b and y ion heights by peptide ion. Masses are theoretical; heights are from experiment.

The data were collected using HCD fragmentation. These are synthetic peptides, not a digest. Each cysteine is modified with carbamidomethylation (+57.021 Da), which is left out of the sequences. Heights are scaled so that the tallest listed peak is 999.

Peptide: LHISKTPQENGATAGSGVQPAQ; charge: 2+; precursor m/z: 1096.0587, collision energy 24
<pre>
1. 147.076	90 "y1"
2. 218.114	70 "y2"
3. 251.150	130 "b2"
4. 315.166	999 "y3"
5. 364.234	150 "b3"
6. 443.225	250 "y4"
7. 451.266	40 "b4"
8. 542.293	10 "y5"
9. 579.361	100 "b5"
10. 599.315	50 "y6"
11. 680.409	220 "b6"
12. 686.347	30 "y7"
13. 743.368	140 "y8"
14. 796.905	10 "b16^2"
15. 814.405	70 "y9"
16. 825.416	30 "b17^2"
17. 874.950	120 "b18^2"
18. 905.520	50 "b8"
19. 915.453	80 "y10"
20. 938.979	959 "b19^2"
21. 970.987	90 "y20^2"
22. 986.490	20 "y11"
23. 987.506	60 "b20^2"
24. 1023.024	509 "b21^2"
25. 1034.563	90 "b9"
26. 1039.517	30 "y21^2"
27. 1043.512	50 "y12"
28. 1148.606	70 "b10"
29. 1157.555	50 "y13"
30. 1205.627	20 "b11"
31. 1276.664	120 "b12"
32. 1286.597	20 "y14"
33. 1377.712	80 "b13"
34. 1448.749	150 "b14"
35. 1505.771	40 "b15"
36. 1511.708	180 "y16"
37. 1592.803	60 "b16"
38. 1612.756	50 "y17"
39. 1649.824	10 "b17"
40. 1740.851	30 "y18"
41. 1748.893	200 "b18"
42. 1827.883	50 "y19"
43. 1876.951	360 "b19"
44. 1940.967	30 "y20"
</pre>

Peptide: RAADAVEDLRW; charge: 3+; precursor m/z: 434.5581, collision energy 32
<pre>
1. 205.097	60 "y1"
2. 299.183	20 "b3"
3. 361.198	100 "y2"
4. 414.210	729 "b4"
5. 474.282	480 "y3"
6. 485.247	999 "b5"
7. 549.289	10 "b10^2"
8. 584.315	210 "b6"
9. 589.309	260 "y4"
10. 713.358	10 "b7"
11. 718.352	460 "y5"
12. 817.420	30 "y6"
13. 828.385	20 "b8"
</pre>

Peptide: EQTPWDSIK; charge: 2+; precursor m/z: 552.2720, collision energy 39
<pre>
1. 147.113	812 "y1"
2. 258.108	343 "b2"
3. 260.197	219 "y2"
4. 347.229	687 "y3"
5. 359.156	62 "b3"
6. 373.198	546 "y6^2"
7. 462.256	780 "y4"
8. 648.335	718 "y5"
9. 745.388	999 "y6"
10. 846.436	250 "y7"
</pre>

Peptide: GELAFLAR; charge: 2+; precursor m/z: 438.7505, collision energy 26
<pre>
1. 175.119	60 "y1"
2. 187.071	410 "b2"
3. 246.156	90 "y2"
4. 253.658	30 "y4^2"
5. 300.155	250 "b3"
6. 345.719	40 "y6^2"
7. 359.240	200 "y3"
8. 371.193	50 "b4"
9. 506.309	839 "y4"
10. 577.346	999 "y5"
11. 690.430	599 "y6"
</pre>

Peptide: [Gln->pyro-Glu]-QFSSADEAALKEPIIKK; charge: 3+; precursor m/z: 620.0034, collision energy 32
<pre>
1. 147.113	320 "y1"
2. 259.108	430 "b2"
3. 275.208	490 "y2"
4. 299.718	60 "y5^2"
5. 346.140	350 "b3"
6. 388.292	170 "y3"
7. 428.287	40 "y7^2"
8. 433.172	60 "b4"
9. 484.829	50 "y8^2"
10. 501.376	20 "y4"
11. 520.347	120 "y9^2"
12. 555.866	250 "y10^2"
13. 598.429	350 "y5"
14. 677.901	809 "y12^2"
15. 713.419	999 "y13^2"
16. 727.471	190 "y6"
17. 756.935	699 "y14^2"
18. 800.451	420 "y15^2"
19. 855.566	230 "y7"
20. 968.650	150 "y8"
21. 1039.687	90 "y9"
22. 1110.724	50 "y10"
</pre>

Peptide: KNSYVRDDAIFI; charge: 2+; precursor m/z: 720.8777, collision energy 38
<pre>
1. 132.102	263 "y1"
2. 243.145	145 "b2"
3. 279.170	842 "y2"
4. 330.177	53 "b3"
5. 489.736	539 "b8^2"
6. 493.241	26 "b4"
7. 525.254	276 "b9^2"
8. 581.796	79 "b10^2"
9. 592.309	39 "b5"
10. 748.410	53 "b6"
11. 849.446	66 "y7"
12. 863.437	118 "b7"
13. 948.515	79 "y8"
14. 978.464	999 "b8"
15. 1049.501	828 "b9"
16. 1111.578	79 "y9"
17. 1162.585	302 "b10"
18. 1198.610	197 "y10"
19. 1309.654	39 "b11"
20. 1312.653	158 "y11"
</pre>

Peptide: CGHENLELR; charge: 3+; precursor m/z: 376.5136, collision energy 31
<pre>
1. 175.119	370 "y1"
2. 178.063	40 "b3^2"
3. 242.584	20 "b4^2"
4. 288.203	999 "y2"
5. 299.606	100 "b5^2"
6. 355.118	230 "b3"
7. 417.246	649 "y3"
8. 455.741	30 "y7^2"
9. 484.161	130 "b4"
10. 484.251	40 "y8^2"
11. 530.330	170 "y4"
12. 598.204	270 "b5"
13. 644.373	110 "y5"
14. 711.288	40 "b6"
15. 773.415	110 "y6"
</pre>

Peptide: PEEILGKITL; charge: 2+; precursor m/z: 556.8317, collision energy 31
<pre>
1. 132.102	110 "y1"
2. 227.103	829 "b2"
3. 233.150	669 "y2"
4. 356.145	999 "b3"
5. 384.219	50 "b7^2"
6. 440.761	140 "b8^2"
7. 469.229	460 "b4"
8. 474.329	90 "y4"
9. 491.284	160 "b9^2"
10. 531.350	500 "y5"
11. 582.313	200 "b5"
12. 639.335	90 "b6"
13. 644.434	390 "y6"
14. 757.518	190 "y7"
15. 767.430	240 "b7"
16. 880.514	230 "b8"
17. 886.561	400 "y8"
18. 1015.603	240 "y9"
</pre>

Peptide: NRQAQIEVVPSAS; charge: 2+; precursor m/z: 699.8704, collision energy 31
<pre>
1. 177.087	30 "y2"
2. 264.119	60 "y3"
3. 356.198	40 "b6^2"
4. 361.172	999 "y4"
5. 420.720	150 "b7^2"
6. 460.240	90 "y5"
7. 470.247	140 "b4"
8. 519.788	20 "b9^2"
9. 598.306	60 "b5"
10. 711.390	60 "b6"
11. 840.432	210 "b7"
12. 939.501	300 "b8"
13. 1038.569	879 "b9"
14. 1222.654	10 "b11"
</pre>

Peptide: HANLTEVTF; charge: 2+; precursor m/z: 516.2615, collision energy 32
<pre>
1. 166.086	999 "y1"
2. 209.103	160 "b2"
3. 267.134	589 "y2"
4. 323.146	140 "b3"
5. 433.722	80 "b8^2"
6. 436.230	240 "b4"
7. 537.278	130 "b5"
8. 666.321	739 "b6"
9. 765.389	310 "b7"
10. 866.437	90 "b8"
</pre>

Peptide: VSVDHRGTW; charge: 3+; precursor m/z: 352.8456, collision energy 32
<pre>
1. 187.108	210 "b2"
2. 205.097	130 "y1"
3. 306.145	20 "y2"
4. 328.667	180 "y5^2"
5. 386.180	190 "y6^2"
6. 435.714	60 "y7^2"
7. 479.230	90 "y8^2"
8. 519.267	180 "y4"
9. 656.326	999 "y5"
10. 771.353	819 "y6"
11. 870.422	20 "y7"
</pre>

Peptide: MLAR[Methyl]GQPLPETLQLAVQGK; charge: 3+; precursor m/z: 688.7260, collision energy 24
<pre>
1. 204.134	90 "y2"
2. 245.132	30 "b2"
3. 332.193	80 "y3"
4. 336.187	80 "b6^2"
5. 372.224	10 "y7^2"
6. 384.713	539 "b7^2"
7. 431.261	120 "y4"
8. 441.255	549 "b8^2"
9. 489.781	30 "b9^2"
10. 502.298	170 "y5"
11. 554.303	40 "b10^2"
12. 592.338	749 "y11^2"
13. 604.826	120 "b11^2"
14. 615.382	170 "y6"
15. 661.368	60 "b12^2"
16. 671.366	340 "b6"
17. 697.406	40 "y13^2"
18. 725.398	120 "b13^2"
19. 743.441	240 "y7"
20. 768.419	40 "b7"
21. 781.940	110 "b14^2"
22. 817.458	80 "b15^2"
23. 856.525	80 "y8"
24. 866.993	20 "b16^2"
25. 881.503	639 "b8"
26. 957.573	120 "y9"
27. 959.533	10 "b18^2"
28. 1086.615	40 "y10"
29. 1107.598	30 "b10"
30. 1183.668	999 "y11"
31. 1208.646	30 "b11"
32. 1321.730	10 "b12"
</pre>

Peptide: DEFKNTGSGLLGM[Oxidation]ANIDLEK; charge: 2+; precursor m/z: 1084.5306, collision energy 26
<pre>
1. 389.239	999 "y3"
2. 504.266	666 "y4"
3. 735.331	666 "b6"
4. 802.430	333 "y7"
5. 888.962	666 "y17^2"
6. 962.496	666 "y18^2"
7. 1006.487	999 "y9"
8. 1027.017	333 "y19^2"
9. 1119.571	333 "y10"
10. 1162.574	333 "b11"
11. 1433.730	333 "y14"
</pre>